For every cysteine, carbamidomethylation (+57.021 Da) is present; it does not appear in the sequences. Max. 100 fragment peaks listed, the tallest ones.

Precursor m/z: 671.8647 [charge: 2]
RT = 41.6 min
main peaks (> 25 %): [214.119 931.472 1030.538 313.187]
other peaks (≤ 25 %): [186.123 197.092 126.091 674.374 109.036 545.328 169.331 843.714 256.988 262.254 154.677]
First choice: VNVVEQEK[Acetyl]IDK
Match probability: 90%
Lower-ranked matches: VNVVEQEKIDK[Acetyl] (10%)
Molecular formula: C58H99N15O21 | Precursor error: +0.6 ppm | Matched intensity: 83% | Cleavages seen: 5 of 10
Matched peaks for the leading candidate:
- imm(K(ac)-NH3), 126.091
- a_2, 186.123
- b_2-NH3, 197.092
- b_2, 214.119
- b_3, 313.187
- y_4, 545.328
- y_5, 674.374
- y_7, 931.472
- y_8, 1030.538

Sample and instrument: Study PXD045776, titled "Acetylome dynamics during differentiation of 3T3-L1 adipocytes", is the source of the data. The sample analysed here came from Mus musculus. Conditions of this sample: strain: 3T3-L1; material: differentiating adipocyte cells; extract: acetyl-lysine peptide immunoaffinity enrichment. Protein digestion was performed with trypsin. The mass spectrometer was Q Exactive HF.